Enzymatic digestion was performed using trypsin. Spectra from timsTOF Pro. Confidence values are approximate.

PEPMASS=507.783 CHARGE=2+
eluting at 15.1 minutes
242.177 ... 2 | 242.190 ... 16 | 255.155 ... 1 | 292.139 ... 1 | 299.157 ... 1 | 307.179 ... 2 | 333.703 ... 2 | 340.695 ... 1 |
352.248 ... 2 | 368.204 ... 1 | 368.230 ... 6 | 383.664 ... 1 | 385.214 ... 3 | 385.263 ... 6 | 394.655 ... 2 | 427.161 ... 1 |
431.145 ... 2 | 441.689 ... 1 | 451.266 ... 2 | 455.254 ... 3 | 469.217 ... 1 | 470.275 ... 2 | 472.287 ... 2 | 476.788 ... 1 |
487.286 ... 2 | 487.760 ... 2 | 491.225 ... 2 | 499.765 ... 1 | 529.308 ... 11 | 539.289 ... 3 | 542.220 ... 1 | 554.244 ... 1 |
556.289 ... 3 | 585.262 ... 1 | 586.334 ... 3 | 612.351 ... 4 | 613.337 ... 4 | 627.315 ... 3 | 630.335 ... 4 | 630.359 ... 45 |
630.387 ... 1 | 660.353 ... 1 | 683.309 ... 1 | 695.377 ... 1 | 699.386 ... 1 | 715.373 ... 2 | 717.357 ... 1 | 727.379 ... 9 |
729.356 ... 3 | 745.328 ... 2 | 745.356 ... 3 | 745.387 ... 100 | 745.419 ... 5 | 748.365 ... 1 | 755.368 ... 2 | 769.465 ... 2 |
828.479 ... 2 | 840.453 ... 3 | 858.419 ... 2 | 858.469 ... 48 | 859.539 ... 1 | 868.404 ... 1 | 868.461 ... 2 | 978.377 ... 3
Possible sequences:
  [Carbamidomethyl]-VLDTGSPIR, 0.90
Mods: carbamidomethylation on the N-terminus
Calculated monoisotopic mass: 1013.5506 Da
Matched intensity: 74%
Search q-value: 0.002
Order not fixed by the main ion series: P7-I8
Peaks accounted for:
ion	m/z
a2	242.19
y3-NH3	368.23
b3	385.21
y3	385.26
y4-NH3	455.25
y4	472.29
y5	529.31
y6-H2O	612.35
y6-NH3	613.34
y6	630.36
y7-H2O	727.38
y7	745.39
b8	840.45
y8	858.47